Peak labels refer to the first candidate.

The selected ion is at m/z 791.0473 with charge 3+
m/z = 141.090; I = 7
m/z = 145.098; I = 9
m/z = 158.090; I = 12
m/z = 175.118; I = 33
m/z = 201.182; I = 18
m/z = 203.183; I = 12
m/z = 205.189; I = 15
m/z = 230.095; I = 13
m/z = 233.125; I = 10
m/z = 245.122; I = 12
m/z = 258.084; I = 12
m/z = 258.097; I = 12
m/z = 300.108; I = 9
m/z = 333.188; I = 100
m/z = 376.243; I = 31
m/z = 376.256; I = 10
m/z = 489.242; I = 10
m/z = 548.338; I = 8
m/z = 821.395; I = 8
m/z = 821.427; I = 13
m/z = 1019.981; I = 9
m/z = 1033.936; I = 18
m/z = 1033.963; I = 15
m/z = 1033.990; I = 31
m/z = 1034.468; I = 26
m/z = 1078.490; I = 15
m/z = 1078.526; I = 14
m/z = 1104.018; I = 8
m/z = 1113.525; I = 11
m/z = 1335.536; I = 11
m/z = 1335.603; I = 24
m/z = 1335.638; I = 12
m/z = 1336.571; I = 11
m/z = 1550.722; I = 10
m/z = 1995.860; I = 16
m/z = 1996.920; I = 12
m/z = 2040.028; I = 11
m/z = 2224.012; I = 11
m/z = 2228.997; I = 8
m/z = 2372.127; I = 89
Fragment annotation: 158.09 -> y1-NH3 | 175.12 -> y1 | 245.12 -> y2-NH3 | 333.19 -> y3 | 376.26 -> b1 | 548.34 -> b3 | 821.43 -> y7 | 1019.98 -> b15^2+ | 1078.49 -> y9 | 1335.60 -> y11 | 1550.72 -> b11 | 1995.86 -> y17
Best match: [iTRAQ8plex]-ATATAC[Carbamidomethyl]RPC[Carbamidomethyl]PC[Carbamidomethyl]PYIDASR
ID confidence: 90%
Modifications: an iTRAQ 8-plex tag on the N-terminus, carbamidomethylation on C6, carbamidomethylation on C9 and carbamidomethylation on C11
Elemental formula: C91[13C]7H159N30[15N]O31S3
Theoretical neutral mass: 2370.1186 Da
Intensity explained: 36%
Backbone bonds with an ion: 7 of 17
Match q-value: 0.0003
Organism: Felis catus
Stretches of unproven order: T2-A3, T4-R7, P8-C9, P10-C11, P12-D15, A16-S17

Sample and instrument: Taxonomy: Felis catus. Experimental condition: time: 7 days post-infection. The sample was digested using trypsin. MS/MS acquired on TripleTOF 5600.